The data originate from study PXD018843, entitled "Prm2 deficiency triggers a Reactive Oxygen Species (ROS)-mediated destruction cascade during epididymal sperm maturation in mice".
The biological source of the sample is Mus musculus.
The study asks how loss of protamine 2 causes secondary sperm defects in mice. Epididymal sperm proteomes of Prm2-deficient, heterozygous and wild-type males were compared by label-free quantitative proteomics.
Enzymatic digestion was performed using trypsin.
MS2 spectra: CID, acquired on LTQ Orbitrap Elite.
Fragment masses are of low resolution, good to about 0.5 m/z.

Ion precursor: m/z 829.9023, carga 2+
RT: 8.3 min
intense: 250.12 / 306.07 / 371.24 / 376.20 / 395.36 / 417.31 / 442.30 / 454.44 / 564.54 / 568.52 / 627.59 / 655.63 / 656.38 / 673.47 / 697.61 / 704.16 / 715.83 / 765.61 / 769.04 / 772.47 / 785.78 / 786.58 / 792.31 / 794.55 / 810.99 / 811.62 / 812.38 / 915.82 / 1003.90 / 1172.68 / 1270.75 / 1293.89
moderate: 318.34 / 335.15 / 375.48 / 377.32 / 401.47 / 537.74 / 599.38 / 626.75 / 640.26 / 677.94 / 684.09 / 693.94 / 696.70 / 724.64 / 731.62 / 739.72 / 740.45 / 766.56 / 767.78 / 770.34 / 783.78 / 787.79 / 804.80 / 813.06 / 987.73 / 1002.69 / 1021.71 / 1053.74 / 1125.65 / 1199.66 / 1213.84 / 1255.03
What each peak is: 673.47 (y(6)) | 786.58 (y(7)) | 656.38 (y(6)-NH3) | 442.30 (b(4)) | 371.24 (y(3)) | 915.82 (y(8)) | 1270.75 (b(12)-H2O) | 1002.69 (y(9)) | 640.26 (b(6)-NH3) | 1199.66 (y(11)-H2O)
Best candidate: VLNDQSSELSSQHSK
Match probability: 90%
Alternative assignments: nothing close
Chemical formula: C67H111N21O28
Precursor mass error: -0.4 ppm
Share of listed intensity explained: 19%
Bond coverage: 6 of 14
Source protein: Protein SPATA31F3 (Spata31f3, Q80YD3)
Protein positions: 192-206
Protein's organism: Mus musculus
Order not fixed by the main ion series: V1-D4, Q5-S6, S10-Q12, H13-K15